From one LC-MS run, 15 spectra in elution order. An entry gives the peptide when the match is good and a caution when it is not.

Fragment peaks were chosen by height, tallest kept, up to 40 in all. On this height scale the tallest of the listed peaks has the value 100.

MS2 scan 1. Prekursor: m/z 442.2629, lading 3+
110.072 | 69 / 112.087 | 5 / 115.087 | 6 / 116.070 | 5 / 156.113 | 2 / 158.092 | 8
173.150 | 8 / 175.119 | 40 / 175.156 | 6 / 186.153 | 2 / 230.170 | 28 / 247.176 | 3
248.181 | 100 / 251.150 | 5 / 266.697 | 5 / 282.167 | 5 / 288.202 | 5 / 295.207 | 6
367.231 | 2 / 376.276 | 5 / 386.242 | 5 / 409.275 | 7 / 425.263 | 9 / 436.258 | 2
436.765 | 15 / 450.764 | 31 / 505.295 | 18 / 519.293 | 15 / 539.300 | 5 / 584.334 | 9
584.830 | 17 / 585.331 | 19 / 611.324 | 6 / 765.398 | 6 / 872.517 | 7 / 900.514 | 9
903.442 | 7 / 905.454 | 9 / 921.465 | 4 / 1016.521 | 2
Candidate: none found

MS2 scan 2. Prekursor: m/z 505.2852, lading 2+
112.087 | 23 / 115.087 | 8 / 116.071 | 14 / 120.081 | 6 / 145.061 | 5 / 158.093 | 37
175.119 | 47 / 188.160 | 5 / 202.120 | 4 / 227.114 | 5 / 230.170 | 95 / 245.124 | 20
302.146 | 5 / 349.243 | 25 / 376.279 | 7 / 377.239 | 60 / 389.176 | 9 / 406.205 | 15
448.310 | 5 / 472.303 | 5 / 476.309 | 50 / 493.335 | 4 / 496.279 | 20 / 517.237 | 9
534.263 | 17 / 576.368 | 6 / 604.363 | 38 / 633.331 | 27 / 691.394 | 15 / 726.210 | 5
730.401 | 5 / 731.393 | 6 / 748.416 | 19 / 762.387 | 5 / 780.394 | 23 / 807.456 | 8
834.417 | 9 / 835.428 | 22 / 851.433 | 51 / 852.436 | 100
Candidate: (+229.16)-FVQSGSR (strong, 90%)
Mass error: +0.3 ppm
Bond coverage: 6 of 6
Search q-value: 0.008
Order not shown by the fragments: none
Annotation: 175.119 y(1), 406.205 y(4), 534.263 y(5), 633.331 y(6), 377.239 b(1), 476.309 b(2), 604.363 b(3), 691.394 b(4), 748.416 b(5), 158.093 y(1)-NH3, 245.124 y(2)-NH3, 302.146 y(3)-NH3, 389.176 y(4)-NH3, 517.237 y(5)-NH3, 731.393 b(5)-NH3, 349.243 a(1), 448.310 a(2), 576.368 a(3), 496.279 parent-H2O++, 145.061 int. SG, 112.087 R-NH3 immonium, 120.081 F immonium, 230.170 intact tag

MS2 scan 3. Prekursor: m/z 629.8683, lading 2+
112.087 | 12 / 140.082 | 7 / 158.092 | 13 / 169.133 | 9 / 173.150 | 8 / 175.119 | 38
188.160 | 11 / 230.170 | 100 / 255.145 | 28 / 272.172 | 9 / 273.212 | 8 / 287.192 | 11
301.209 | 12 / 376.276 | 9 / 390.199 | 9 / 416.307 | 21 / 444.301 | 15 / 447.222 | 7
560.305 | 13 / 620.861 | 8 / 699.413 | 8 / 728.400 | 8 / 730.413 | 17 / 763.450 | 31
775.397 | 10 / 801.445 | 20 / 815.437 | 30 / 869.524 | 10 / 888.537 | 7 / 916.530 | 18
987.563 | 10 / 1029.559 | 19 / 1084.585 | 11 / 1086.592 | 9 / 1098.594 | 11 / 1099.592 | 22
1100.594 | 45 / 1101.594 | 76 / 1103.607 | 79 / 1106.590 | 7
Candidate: (+229.16)-MAAARPSLGR (weak, 60%)
Annotation: 175.119 y(1), 730.413 b(5), 158.092 y(1)-NH3, 620.861 parent-H2O++, 112.087 R-NH3 immonium, 230.170 intact tag

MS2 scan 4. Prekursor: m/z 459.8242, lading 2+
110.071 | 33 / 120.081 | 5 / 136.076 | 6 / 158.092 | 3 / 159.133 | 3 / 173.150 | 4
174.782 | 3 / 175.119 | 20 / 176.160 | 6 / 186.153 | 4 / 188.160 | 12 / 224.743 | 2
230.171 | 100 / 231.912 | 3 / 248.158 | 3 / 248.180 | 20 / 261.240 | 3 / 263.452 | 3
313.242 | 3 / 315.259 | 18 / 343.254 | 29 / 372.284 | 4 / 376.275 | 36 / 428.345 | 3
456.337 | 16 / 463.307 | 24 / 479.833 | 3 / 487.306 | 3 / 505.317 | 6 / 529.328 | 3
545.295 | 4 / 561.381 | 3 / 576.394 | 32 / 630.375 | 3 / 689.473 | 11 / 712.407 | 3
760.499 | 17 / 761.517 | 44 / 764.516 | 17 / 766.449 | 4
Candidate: no confident match

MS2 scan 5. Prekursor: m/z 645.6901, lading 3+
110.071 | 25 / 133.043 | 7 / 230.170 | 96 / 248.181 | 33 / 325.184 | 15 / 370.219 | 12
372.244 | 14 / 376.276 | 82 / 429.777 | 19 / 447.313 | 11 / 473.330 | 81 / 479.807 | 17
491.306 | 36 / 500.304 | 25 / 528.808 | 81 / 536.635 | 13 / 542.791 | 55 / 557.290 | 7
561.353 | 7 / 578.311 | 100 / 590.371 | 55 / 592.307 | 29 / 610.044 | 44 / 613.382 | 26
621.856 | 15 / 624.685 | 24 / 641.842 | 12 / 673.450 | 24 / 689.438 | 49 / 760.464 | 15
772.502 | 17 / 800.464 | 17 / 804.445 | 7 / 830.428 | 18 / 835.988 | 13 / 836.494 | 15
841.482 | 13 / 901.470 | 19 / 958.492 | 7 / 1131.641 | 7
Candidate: no peptide assigned

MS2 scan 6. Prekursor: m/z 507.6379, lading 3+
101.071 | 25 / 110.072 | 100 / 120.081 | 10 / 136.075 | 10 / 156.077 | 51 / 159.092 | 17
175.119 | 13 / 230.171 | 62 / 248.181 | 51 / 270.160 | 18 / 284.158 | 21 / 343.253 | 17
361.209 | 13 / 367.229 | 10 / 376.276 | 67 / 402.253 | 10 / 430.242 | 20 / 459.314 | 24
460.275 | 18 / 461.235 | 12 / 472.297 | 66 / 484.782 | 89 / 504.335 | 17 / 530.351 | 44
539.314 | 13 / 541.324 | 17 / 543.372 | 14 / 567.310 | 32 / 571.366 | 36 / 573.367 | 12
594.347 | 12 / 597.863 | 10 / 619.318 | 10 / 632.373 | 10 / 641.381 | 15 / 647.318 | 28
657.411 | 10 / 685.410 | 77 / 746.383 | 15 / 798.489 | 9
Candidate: (+229.16)-LEVNLQAM(+15.99)K(+229.16) at M+1 (strong, 90%)
Bond coverage: 7 of 8
Order not shown by the fragments: A7-M8
Annotation: 376.276 y(1), 594.347 y(3), 343.253 b(1), 472.297 b(2), 571.366 b(3), 685.410 b(4), 798.489 b(5), 459.314 y(2)-CH4SO, 530.351 y(3)-CH4SO, 543.372 a(3), 657.411 a(4), 101.071 Q immonium, 230.171 intact tag

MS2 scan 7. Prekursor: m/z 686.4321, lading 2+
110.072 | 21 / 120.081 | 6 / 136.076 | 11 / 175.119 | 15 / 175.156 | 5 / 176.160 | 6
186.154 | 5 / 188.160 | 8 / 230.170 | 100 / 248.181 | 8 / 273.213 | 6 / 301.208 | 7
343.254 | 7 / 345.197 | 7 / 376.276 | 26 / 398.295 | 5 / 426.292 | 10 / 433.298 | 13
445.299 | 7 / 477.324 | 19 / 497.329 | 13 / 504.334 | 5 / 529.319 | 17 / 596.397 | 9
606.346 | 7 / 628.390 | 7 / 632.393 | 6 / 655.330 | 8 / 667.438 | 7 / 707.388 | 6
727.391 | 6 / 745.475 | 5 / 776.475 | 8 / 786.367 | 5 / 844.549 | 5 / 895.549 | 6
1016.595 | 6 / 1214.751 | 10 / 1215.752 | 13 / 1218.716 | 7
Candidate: (+229.16)-PVAVALDTK(+229.16) (strong, 85%)
Mass error: -3.1 ppm
Bond coverage: 6 of 8
Order not shown by the fragments: P1-V2, L6-D7
Annotation: 376.276 y(1), 477.324 y(2), 776.475 y(5), 426.292 b(2), 497.329 b(3), 596.397 b(4), 667.438 b(5), 895.549 b(7), 398.295 a(2), 230.170 intact tag

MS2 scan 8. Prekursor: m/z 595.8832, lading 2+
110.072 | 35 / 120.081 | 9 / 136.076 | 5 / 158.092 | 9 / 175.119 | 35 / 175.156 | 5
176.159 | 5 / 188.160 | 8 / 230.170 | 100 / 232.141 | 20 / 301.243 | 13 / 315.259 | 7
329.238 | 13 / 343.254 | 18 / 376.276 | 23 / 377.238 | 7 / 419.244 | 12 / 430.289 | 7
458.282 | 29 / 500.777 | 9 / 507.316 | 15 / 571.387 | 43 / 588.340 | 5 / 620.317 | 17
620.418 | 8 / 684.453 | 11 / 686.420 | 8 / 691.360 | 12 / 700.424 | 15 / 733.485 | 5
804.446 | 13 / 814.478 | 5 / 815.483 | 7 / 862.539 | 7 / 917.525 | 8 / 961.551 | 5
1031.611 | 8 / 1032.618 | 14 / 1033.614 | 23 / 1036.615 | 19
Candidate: no reliable match

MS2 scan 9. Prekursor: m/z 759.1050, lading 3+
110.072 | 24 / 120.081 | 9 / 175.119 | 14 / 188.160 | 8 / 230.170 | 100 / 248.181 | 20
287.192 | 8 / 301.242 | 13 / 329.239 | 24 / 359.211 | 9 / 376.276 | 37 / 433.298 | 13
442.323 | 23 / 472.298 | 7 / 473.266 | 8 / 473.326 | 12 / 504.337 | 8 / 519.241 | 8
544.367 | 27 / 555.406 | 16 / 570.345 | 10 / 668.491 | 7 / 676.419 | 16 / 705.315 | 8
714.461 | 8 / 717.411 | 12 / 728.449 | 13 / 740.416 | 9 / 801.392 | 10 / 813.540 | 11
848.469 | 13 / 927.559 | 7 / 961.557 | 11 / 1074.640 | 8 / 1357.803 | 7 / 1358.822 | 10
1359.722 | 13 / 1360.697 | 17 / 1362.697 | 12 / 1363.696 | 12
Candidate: unidentified

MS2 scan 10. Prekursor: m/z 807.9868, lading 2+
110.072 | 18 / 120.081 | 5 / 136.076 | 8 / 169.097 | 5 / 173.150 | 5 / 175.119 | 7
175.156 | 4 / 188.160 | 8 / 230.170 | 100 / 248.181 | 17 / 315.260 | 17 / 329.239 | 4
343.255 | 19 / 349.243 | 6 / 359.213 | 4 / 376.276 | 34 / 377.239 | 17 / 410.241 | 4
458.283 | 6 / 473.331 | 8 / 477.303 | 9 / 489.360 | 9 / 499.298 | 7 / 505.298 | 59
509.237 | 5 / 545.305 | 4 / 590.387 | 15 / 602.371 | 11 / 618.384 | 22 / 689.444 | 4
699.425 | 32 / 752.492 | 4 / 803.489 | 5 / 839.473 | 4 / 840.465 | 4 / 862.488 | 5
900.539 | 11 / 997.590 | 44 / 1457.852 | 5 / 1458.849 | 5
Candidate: (+229.16)-FQIPPNAELK(+229.16) (very strong, 98%)
Mass error: +2.7 ppm
Bond coverage: 8 of 9
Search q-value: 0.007
Order not shown by the fragments: A7-E8
Annotation: 376.276 y(1), 489.360 y(2), 689.444 y(4), 803.489 y(5), 900.539 y(6), 997.590 y(7), 499.298 y(7)++, 377.239 b(1), 505.298 b(2), 618.384 b(3), 349.243 a(1), 477.303 a(2), 590.387 a(3), 509.237 int. PPNAE, 120.081 F immonium, 230.170 intact tag

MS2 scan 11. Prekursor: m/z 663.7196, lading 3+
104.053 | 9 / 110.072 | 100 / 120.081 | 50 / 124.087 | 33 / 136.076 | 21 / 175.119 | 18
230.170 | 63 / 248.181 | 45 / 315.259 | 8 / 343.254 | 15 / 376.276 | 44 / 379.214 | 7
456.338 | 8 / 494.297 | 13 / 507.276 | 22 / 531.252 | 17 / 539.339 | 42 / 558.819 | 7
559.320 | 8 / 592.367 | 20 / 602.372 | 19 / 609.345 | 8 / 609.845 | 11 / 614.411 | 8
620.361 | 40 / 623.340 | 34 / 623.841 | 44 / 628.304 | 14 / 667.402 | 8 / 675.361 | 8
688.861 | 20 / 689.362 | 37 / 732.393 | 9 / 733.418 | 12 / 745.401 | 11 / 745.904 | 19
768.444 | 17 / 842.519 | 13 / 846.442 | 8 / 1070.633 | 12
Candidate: none found

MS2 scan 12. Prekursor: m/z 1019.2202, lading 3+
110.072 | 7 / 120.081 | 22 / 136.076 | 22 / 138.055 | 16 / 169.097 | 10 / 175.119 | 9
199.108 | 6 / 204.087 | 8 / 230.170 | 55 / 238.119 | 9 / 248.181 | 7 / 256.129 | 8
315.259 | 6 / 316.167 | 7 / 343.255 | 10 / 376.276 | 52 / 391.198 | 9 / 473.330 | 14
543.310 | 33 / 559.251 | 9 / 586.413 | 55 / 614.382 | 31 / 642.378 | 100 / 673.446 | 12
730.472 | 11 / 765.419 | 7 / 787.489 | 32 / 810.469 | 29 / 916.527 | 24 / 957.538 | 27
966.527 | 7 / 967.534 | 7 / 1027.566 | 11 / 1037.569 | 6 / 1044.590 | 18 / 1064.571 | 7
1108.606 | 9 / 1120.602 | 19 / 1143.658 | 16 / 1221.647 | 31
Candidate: unidentified

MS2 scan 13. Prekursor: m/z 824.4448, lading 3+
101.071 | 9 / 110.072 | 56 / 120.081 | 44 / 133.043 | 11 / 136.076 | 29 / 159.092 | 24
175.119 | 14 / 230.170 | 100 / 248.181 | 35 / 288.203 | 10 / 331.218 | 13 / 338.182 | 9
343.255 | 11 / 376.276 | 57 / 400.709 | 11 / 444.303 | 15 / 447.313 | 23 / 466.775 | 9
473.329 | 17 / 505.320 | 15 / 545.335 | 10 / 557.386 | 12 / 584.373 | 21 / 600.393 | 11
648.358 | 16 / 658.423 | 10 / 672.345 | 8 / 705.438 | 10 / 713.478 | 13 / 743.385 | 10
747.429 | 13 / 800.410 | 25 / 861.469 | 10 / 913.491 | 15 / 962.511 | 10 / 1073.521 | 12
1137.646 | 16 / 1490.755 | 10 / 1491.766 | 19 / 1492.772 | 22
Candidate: not identified

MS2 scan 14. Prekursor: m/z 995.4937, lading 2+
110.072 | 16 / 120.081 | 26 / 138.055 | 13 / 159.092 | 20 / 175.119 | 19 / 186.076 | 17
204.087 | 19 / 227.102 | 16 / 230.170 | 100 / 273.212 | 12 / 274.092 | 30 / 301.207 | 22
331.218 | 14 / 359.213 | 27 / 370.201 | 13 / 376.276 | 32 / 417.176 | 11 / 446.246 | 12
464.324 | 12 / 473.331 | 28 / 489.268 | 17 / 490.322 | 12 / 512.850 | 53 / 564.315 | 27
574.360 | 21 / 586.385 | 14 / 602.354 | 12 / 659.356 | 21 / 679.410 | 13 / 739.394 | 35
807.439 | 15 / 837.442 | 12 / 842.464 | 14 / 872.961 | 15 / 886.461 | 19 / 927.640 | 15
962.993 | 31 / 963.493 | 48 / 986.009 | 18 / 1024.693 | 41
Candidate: no reliable match

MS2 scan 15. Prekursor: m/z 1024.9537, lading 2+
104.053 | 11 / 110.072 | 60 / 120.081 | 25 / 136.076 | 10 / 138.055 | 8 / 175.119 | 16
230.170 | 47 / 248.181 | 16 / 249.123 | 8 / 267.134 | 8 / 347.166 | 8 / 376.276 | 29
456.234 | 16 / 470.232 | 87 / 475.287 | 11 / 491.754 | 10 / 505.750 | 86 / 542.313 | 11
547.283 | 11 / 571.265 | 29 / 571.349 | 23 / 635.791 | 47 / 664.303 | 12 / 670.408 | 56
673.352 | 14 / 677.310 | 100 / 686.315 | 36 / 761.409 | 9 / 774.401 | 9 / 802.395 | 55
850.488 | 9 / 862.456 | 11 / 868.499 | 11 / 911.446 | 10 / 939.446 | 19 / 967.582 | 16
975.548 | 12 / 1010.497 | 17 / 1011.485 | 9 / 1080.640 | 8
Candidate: unassigned

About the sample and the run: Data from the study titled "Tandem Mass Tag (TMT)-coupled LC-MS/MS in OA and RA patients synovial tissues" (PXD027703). Sample species: Homo sapiens. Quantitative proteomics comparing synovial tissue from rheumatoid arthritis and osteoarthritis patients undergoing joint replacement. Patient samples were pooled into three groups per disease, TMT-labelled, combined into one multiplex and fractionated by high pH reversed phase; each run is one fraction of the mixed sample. The sample: run type: fraction series; material: synovial tissue; mixed groups: rheumatoid arthritis pools and osteoarthritis pools; extract: high pH reversed-phase peptide fraction. Digested with trypsin. The peptide ions were fragmented by HCD; the mass spectrometer was Q Exactive.